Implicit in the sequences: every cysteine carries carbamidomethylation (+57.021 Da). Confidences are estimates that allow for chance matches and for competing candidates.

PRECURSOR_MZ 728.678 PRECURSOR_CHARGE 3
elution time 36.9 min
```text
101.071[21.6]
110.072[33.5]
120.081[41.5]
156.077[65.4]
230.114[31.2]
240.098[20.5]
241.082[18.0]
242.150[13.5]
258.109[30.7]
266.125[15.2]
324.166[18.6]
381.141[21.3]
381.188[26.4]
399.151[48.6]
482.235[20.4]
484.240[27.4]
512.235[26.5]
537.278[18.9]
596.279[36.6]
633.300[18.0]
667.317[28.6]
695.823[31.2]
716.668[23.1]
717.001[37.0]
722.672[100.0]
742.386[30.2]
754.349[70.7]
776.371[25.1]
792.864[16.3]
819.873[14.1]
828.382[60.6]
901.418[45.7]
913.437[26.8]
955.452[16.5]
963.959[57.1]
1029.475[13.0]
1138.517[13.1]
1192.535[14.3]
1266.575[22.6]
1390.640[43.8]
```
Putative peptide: QETGIAGHPTYQFSANTGPAH
Probability correct: 0.99
PTMs: none | Theoretical neutral mass: 2183.0032 Da | Protein match: Dual specificity tyrosine-phosphorylation-regulated kinase 1A (DYRK1A, Q13627) | Location: 710-730 | Residues the ladder does not order: Q1-E2, G4-I5, G7-H8, P9-T10, P19-A20
Fragment annotation: y1 (156.08), y3 (324.17), y4 (381.19), y5 (482.24), y6 (596.28), y7 (667.32), y8 (754.35), y9 (901.42), y10 (1029.48), y11 (1192.54), y13 (1390.64), y13++ (695.82), y15++ (792.86), y16++ (828.38), y18++ (913.44), y19++ (963.96), b2 (258.11), y16-NH3++ (819.87), y19-NH3++ (955.45), b2-H2O (240.10), b2-NH3 (241.08), b4-NH3 (399.15), b5-NH3 (512.24), b8-H2O (776.37), b11-NH3 (1138.52), b12-NH3 (1266.58), b12-H2O++ (633.30), a1 (101.07), a2 (230.11), precursor-H2O+++ (722.67), int. GIA (242.15), int. AGH (266.13), imm. H (110.07), imm. F (120.08)

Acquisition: Sample: Homo sapiens. Experimental condition: strain: U2OS; material: cells; extract: SUMO-modified peptides enriched; method: Q Exactive HF, fractionated; fraction: fraction 3. Ions fragmented via HCD.